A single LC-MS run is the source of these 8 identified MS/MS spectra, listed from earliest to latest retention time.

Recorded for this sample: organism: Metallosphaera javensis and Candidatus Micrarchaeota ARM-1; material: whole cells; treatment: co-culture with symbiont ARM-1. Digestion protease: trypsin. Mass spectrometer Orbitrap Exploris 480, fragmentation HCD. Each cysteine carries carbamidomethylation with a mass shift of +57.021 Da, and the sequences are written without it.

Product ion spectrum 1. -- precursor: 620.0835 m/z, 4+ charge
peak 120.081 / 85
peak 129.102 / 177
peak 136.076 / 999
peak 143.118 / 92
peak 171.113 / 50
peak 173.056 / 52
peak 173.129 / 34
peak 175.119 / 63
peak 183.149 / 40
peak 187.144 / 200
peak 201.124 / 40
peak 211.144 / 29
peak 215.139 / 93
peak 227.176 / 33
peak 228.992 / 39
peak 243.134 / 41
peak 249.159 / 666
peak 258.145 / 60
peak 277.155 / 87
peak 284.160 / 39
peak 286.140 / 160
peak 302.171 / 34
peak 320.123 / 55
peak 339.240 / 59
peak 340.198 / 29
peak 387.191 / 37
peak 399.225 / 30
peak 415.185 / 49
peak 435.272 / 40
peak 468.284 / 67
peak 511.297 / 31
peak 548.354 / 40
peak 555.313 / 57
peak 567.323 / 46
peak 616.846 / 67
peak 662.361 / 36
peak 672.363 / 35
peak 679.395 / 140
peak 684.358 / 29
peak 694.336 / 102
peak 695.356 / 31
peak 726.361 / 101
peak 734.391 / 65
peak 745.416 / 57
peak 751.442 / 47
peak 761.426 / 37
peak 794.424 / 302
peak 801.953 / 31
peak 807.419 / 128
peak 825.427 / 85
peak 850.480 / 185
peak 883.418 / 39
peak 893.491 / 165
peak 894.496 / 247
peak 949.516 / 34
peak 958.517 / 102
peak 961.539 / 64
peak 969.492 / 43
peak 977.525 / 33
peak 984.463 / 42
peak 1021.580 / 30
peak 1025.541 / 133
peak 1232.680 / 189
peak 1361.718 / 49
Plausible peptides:
* YIDGLESPLKEPNKVDMIIFR (confidence 99%)
Neutral mass: 2476.305 Da
What each peak is:
120.081  F immonium
136.076  Y immonium
143.118  internal GL-CO
171.113  internal GL
173.056  internal DG
175.119  y1
183.149  internal PL-CO
211.144  internal PL
215.139  internal LE-CO
227.176  internal II
243.134  internal LE
249.159  a2
258.145  internal KE
277.155  b2
286.140  internal IDG
339.240  internal PLK
340.198  y5++
399.225  internal IDGL
415.185  internal DGLE
435.272  y3
468.284  internal PLKE
511.297  y8++
548.354  y4
567.323  y14+++
616.846  y10++
662.361  y5-NH3
672.363  y11-H2O++
679.395  y5
734.391  y19+++
745.416  y12++
794.424  y6
801.953  y13++
850.480  y14++
893.491  y7
949.516  y16-H2O++
958.517  y16++
1021.580  y8
1232.680  y10
1361.718  y11

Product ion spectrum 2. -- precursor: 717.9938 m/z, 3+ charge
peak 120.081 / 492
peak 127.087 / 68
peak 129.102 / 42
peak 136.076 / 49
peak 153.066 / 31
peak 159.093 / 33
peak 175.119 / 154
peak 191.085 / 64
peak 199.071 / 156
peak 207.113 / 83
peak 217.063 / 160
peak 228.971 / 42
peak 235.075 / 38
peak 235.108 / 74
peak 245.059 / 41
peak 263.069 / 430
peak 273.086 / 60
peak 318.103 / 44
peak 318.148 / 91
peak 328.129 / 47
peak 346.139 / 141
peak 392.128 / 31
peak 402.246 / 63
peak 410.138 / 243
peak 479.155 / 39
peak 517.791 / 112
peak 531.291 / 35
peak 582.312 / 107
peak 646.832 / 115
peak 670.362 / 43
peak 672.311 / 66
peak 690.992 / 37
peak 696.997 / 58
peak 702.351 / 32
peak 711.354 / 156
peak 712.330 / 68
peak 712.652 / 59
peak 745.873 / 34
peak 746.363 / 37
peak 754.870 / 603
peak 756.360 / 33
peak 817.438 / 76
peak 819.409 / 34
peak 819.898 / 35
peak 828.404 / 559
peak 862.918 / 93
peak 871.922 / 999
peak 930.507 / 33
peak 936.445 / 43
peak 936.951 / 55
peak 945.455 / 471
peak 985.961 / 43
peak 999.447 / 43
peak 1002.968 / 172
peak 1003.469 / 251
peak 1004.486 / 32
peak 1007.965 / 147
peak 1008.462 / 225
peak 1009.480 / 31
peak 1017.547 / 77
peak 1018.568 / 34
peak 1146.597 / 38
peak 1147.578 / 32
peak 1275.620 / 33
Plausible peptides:
* M(ox)DFSFSEEESLFRENLR (confidence 99%)
Neutral mass: 2150.960 Da
What each peak is:
120.081  F immonium
175.119  y1
199.071  b2-CH4SO
207.113  internal FS-CO
235.075  a2
235.108  internal FS
245.059  b2-H2O
263.069  b2
346.139  b3-CH4SO
392.128  b3-H2O
402.246  y3
410.138  b3
479.155  b4-H2O
517.791  y8++
531.291  y4
582.312  y9++
646.832  y10++
670.362  y5-NH3
702.351  y11-H2O++
711.354  y11++
745.873  y12-H2O++
746.363  y12-NH3++
754.870  y12++
817.438  y6-NH3
819.898  y13-NH3++
828.404  y13++
862.918  y14-H2O++
871.922  y14++
930.507  y7-NH3
936.445  y15-H2O++
936.951  y15-H2O++ M+1
945.455  y15++
1002.968  y16++
1003.469  y16++ M+1
1017.547  y8-NH3
1146.597  y9-NH3

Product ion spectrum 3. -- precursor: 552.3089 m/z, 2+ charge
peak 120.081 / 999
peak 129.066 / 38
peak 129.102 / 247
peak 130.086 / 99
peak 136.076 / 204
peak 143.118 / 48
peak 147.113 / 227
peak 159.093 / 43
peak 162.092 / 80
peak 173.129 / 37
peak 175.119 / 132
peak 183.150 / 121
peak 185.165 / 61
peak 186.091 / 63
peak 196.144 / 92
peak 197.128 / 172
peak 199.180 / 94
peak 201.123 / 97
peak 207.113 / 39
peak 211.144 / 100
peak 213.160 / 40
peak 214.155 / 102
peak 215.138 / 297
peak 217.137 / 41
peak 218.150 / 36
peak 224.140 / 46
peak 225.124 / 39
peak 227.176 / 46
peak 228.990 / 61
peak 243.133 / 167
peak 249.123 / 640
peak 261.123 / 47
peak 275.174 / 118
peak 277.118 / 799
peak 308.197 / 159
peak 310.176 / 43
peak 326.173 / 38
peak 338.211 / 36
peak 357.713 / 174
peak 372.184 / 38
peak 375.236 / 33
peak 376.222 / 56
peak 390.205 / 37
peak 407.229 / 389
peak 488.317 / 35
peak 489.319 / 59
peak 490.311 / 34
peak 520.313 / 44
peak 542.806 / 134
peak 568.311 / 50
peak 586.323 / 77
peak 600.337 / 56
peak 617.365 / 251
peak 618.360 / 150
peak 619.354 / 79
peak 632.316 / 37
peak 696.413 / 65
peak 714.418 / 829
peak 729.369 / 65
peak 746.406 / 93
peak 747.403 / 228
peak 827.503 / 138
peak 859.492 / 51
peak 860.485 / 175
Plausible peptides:
* FELPPLPYK (confidence 99%)
Neutral mass: 1102.603 Da
What each peak is:
120.081  F immonium
129.102  y1-H2O
130.086  y1-NH3
136.076  Y immonium
147.113  y1
183.150  internal LP-CO
211.144  internal LP
215.138  internal EL-CO
225.124  internal EL-H2O
243.133  internal EL
249.123  a2
261.123  internal PY
277.118  b2
308.197  internal LPP
310.176  y2
357.713  y6++
390.205  b3
407.229  y3
520.313  y4
568.311  internal PPLPY
600.337  y5-NH3
617.365  y5
714.418  y6
827.503  y7

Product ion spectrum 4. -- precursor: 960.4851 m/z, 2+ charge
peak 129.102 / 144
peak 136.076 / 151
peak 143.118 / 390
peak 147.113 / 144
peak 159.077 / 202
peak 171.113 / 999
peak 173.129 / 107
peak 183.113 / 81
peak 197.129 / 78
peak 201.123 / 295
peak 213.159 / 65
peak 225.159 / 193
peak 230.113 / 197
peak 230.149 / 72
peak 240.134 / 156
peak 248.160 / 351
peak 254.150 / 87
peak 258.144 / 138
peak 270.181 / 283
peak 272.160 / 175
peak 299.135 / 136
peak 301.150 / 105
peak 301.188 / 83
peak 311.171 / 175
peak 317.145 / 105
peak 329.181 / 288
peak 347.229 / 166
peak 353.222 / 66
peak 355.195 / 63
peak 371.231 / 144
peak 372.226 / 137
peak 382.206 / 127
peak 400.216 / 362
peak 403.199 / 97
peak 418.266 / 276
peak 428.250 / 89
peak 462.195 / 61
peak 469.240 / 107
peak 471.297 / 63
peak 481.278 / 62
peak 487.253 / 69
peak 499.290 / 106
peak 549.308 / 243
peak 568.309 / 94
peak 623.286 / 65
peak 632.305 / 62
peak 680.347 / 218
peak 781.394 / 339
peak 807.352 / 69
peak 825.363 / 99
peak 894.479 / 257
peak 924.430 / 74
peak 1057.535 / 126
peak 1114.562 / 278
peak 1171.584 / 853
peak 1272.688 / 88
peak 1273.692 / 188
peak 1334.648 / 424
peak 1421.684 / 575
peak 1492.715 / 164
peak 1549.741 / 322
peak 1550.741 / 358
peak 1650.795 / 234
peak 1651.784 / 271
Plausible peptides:
* VAVTGASYGGYLTMMAVTK (confidence 99%)
Neutral mass: 1918.956 Da
What each peak is:
129.102  y1-H2O
136.076  Y immonium
143.118  a2
147.113  y1
159.077  internal TG
171.113  b2
173.129  internal VT-CO
183.113  internal VT-H2O
201.123  internal VT
230.113  internal TGA
230.149  y2-H2O
240.134  internal VTG-H2O
248.160  y2
254.150  internal AVT-H2O
258.144  internal VTG
270.181  b3
272.160  internal AVT
317.145  internal TGAS
329.181  internal AVTG
347.229  y3
353.222  b4-H2O
371.231  b4
403.199  internal MAVT
418.266  y4
428.250  b5
481.278  b6-H2O
499.290  b6
549.308  y5
568.309  b7-H2O
680.347  y6
781.394  y7
894.479  y8
1057.535  y9
1114.562  y10
1171.584  y11
1334.648  y12
1421.684  y13
1492.715  y14
1549.741  y15
1550.741  y15 M+1
1650.795  y16

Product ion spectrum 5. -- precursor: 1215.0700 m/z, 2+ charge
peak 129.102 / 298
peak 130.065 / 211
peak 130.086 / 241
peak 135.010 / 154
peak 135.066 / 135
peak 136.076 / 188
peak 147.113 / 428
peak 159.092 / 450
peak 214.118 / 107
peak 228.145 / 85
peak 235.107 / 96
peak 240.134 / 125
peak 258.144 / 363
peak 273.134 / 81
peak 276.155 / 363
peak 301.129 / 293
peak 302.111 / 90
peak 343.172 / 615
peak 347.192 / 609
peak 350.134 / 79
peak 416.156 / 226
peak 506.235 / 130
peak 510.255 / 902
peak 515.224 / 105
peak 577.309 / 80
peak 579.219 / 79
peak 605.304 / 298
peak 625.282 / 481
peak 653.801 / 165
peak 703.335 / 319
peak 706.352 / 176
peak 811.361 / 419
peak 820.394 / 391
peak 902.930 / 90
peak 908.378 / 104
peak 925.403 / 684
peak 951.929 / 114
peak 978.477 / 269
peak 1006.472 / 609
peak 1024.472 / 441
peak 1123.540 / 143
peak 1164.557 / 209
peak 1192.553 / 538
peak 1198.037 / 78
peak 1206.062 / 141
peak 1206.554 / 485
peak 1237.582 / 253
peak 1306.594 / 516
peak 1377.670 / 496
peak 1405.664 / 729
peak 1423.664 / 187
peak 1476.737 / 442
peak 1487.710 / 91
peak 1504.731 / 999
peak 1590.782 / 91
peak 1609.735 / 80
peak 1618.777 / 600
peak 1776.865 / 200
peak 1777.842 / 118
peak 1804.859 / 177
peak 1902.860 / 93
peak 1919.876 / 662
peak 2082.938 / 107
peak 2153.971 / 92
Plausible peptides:
* RADYVTNWWNVVNWDYAEK (confidence 99%)
Neutral mass: 2428.125 Da
What each peak is:
129.102  y1-H2O
130.086  y1-NH3
136.076  Y immonium
147.113  y1
159.092  W immonium
214.118  internal NV
228.145  b2
235.107  internal YA
258.144  y2-H2O
273.134  internal NW-CO
276.155  y2
301.129  internal NW
302.111  internal WD
343.172  b3
347.192  y3
350.134  internal ADY
416.156  internal NWD
506.235  b4
510.255  y4
515.224  internal VNWD
577.309  a5
579.219  internal NWDY
605.304  b5
625.282  y5
653.801  b10++
703.335  b11++
706.352  b6
811.361  y6
820.394  b7
902.930  b14++
908.378  y7-NH3
925.403  y7
951.929  b15-NH3++
978.477  a8
1006.472  b8
1024.472  y8
1123.540  y9
1164.557  a9
1192.553  b9
1206.062  parent-H2O++
1206.554  parent-NH3++
1237.582  y10
1306.594  b10
1377.670  a11
1405.664  b11
1423.664  y11
1476.737  a12
1487.710  b12-NH3
1504.731  b12
1590.782  a13
1609.735  y12
1618.777  b13
1776.865  a14
1804.859  b14
1902.860  b15-NH3
1919.876  b15
2082.938  b16
2153.971  b17

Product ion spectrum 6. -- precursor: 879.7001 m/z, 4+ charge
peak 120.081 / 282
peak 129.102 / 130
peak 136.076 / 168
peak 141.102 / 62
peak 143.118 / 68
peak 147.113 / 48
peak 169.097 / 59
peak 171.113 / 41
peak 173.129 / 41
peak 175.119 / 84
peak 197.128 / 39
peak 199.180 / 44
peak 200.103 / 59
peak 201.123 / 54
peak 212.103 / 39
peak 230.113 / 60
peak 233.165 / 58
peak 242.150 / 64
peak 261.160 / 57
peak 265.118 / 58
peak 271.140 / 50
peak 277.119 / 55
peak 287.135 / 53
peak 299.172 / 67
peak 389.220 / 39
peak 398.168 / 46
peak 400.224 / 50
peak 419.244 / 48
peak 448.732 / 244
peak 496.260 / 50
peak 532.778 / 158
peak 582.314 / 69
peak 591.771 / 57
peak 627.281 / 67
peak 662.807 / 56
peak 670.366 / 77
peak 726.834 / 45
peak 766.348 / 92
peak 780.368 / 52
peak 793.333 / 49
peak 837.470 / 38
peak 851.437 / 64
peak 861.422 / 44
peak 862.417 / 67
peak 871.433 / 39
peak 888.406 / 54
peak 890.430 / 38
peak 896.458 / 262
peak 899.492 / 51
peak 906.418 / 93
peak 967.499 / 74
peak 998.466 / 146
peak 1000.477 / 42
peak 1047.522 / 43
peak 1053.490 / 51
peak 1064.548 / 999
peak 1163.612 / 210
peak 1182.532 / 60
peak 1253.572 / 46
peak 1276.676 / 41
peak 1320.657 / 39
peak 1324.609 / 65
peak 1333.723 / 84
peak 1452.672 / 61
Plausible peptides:
* EYNEKEIFEAAQIFLQTQGIVPAPESSHAIR (confidence 99%)
Neutral mass: 3514.771 Da
What each peak is:
120.081  F immonium
136.076  Y immonium
141.102  internal PA-CO
143.118  internal GI-CO
169.097  internal PA
171.113  internal GI
175.119  y1
197.128  internal VP
200.103  internal AQ
212.103  internal QT-H2O
230.113  internal QT
233.165  internal IF-CO
242.150  internal QI
261.160  internal IF
265.118  a2
271.140  internal AAQ
277.119  internal FE
287.135  internal TQG
299.172  internal QGI
389.220  internal QIF
448.732  y8++
532.778  y10++
582.314  y11++
591.771  b9++
627.281  b10++
662.807  b11++
670.366  y6
726.834  b12++
793.333  b6
888.406  b7-H2O
896.458  y8
906.418  b7
967.499  y9
1047.522  y10-NH3
1053.490  b8
1064.548  y10
1163.612  y11
1182.532  b9
1253.572  b10
1324.609  b11
1333.723  y13
1452.672  b12

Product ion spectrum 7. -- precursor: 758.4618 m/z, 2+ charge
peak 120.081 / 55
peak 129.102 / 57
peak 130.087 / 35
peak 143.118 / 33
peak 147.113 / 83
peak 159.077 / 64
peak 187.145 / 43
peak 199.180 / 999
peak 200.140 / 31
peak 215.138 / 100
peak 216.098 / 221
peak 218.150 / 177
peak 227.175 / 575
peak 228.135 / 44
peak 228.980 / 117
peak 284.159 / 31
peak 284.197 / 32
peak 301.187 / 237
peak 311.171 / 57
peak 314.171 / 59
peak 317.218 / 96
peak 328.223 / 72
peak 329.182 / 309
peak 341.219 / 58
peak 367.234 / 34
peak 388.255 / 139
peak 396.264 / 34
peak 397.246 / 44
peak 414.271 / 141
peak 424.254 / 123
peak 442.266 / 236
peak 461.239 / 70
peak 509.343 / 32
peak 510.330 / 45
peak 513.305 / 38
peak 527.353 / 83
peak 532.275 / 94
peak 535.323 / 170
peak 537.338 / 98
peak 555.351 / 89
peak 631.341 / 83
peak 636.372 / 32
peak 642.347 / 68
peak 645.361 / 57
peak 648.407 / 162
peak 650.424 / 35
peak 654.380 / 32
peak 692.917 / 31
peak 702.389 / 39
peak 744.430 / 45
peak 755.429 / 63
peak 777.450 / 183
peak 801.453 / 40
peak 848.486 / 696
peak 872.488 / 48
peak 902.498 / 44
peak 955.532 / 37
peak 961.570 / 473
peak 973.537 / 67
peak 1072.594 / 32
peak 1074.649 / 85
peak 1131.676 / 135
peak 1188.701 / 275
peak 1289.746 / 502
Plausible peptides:
* ILTGGLIAELFAVAK (confidence 99%)
Neutral mass: 1514.909 Da
What each peak is:
120.081  F immonium
129.102  y1-H2O
130.087  y1-NH3
147.113  y1
159.077  internal TG
187.145  internal LT-CO
199.180  a2
200.140  y2-H2O
215.138  internal LT
216.098  internal TGG
218.150  y2
227.175  b2
228.135  internal GGL
284.197  internal GLI
314.171  internal IAE
317.218  y3
328.223  b3
329.182  internal LTGG
341.219  internal GGLI
367.234  b4-H2O
388.255  y4
414.271  a5
424.254  b5-H2O
442.266  b5
461.239  internal AELF
527.353  a6
535.323  y5
537.338  b6-H2O
555.351  b6
636.372  y13-H2O++
648.407  y6
650.424  b7-H2O
692.917  y14-H2O++
777.450  y7
848.486  y8
961.570  y9
1074.649  y10
1131.676  y11
1188.701  y12
1289.746  y13

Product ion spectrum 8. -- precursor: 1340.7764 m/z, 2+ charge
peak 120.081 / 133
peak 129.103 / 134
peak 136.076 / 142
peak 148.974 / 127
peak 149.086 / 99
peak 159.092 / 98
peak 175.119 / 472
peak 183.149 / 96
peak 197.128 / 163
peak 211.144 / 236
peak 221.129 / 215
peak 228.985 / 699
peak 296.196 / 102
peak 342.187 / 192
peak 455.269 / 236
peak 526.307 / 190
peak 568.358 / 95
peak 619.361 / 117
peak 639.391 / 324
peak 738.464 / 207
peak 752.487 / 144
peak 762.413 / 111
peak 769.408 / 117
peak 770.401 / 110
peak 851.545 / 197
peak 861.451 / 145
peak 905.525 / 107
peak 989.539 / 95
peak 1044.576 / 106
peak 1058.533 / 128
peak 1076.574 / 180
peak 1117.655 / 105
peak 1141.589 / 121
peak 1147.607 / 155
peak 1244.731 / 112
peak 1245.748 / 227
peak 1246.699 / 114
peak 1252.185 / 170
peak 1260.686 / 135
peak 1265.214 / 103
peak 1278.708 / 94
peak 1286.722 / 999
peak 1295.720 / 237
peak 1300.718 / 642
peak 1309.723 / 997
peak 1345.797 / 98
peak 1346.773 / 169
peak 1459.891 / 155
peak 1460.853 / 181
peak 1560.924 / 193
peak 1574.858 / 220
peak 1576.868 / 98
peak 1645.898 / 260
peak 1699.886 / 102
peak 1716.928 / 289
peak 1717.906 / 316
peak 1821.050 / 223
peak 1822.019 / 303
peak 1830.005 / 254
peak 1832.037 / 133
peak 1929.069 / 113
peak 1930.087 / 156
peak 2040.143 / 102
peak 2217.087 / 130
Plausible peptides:
* IPMIIALVLAANSLLASNIGTTLGSAR (confidence 99%)
Neutral mass: 2679.538 Da
What each peak is:
175.119  y1
183.149  a2
211.144  b2
342.187  b3
455.269  b4
526.307  internal PMIIA
568.358  b5
639.391  b6
762.413  y8
851.545  b8
989.539  y10
1076.574  y11
1147.607  y12
1260.686  y13
1574.858  y16
1645.898  y17
1699.886  y18-NH3
1716.928  y18
1830.005  y19
1929.069  y20
1930.087  y20 M+1